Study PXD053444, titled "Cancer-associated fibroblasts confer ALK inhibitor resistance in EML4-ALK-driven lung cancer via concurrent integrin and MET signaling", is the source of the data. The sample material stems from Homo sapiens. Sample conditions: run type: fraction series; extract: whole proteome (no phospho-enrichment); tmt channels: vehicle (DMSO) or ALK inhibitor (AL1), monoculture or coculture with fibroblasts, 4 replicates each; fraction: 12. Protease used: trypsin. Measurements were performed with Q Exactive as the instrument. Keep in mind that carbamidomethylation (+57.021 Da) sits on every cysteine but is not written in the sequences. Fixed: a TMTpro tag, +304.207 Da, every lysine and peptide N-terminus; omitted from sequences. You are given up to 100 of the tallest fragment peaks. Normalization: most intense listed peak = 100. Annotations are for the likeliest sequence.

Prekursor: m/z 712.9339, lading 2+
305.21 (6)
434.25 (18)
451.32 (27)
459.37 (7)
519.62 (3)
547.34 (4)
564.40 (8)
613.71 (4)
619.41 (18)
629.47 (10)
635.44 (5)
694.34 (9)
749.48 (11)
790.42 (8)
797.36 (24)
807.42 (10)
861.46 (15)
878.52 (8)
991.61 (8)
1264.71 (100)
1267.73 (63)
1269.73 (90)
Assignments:
| m/z | ion |
|---|---|
| 305.21 | whole tag |
| 434.25 | b1 |
| 451.32 | y1 |
| 547.34 | b2 |
| 564.40 | y2 |
| 635.44 | y3 |
| 749.48 | y4 |
| 790.42 | b4 |
| 861.46 | b5 |
| 878.52 | y5 |
| 991.61 | y6 |
Ranked matches:
1) ELENALK (99%)
PTMs: only the fixed ones | Elemental formula: C51[13C]14H111N11[15N]4O19 | Theoretical neutral mass: 1423.8532 Da